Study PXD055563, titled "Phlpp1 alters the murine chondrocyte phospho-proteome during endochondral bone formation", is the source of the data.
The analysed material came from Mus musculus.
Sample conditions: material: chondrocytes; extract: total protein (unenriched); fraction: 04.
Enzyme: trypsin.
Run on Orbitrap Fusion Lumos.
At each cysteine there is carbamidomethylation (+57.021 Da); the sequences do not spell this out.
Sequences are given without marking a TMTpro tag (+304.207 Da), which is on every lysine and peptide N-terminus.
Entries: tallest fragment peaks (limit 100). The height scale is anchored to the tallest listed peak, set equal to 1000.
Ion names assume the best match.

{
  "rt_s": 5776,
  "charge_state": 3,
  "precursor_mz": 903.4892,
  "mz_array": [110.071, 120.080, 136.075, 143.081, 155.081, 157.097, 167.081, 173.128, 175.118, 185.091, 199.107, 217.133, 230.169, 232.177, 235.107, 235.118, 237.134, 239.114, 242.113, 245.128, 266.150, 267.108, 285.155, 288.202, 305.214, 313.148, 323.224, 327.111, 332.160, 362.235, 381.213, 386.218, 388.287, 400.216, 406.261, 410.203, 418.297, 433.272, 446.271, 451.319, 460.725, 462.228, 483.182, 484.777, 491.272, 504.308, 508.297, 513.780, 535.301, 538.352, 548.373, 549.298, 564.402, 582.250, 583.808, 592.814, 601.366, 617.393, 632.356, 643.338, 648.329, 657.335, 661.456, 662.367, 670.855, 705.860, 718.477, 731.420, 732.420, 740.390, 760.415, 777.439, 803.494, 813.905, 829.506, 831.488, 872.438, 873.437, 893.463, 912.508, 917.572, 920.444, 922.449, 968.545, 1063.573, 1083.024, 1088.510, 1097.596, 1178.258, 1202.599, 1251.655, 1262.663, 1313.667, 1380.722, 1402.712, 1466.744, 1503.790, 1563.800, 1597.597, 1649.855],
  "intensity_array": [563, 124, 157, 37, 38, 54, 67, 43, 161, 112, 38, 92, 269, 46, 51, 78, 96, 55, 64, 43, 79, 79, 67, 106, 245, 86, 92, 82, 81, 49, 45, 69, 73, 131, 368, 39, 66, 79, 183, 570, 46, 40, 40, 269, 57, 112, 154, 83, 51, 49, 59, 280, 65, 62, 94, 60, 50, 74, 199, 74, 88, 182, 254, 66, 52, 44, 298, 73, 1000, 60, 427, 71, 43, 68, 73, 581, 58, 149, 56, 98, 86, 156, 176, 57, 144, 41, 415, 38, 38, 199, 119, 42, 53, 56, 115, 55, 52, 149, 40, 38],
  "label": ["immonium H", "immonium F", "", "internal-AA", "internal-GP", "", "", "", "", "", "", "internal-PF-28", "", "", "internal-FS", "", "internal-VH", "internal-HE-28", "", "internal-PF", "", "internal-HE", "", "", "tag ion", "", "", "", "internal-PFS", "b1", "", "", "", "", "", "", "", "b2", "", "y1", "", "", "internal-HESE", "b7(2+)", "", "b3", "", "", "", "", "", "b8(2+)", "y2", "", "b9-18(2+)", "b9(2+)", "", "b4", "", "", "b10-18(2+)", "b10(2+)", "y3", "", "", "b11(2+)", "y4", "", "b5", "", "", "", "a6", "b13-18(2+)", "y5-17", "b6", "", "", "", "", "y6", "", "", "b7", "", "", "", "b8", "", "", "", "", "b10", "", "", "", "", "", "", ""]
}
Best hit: GAALDVHESEPFSFAQGPLK [very high]
PTMs: only the fixed ones
Monoisotopic mass: 2707.4467 Da
Protein: C-terminal-binding protein 2 (Ctbp2, P56546)
Residues: 292-311
Protein's organism: Mus musculus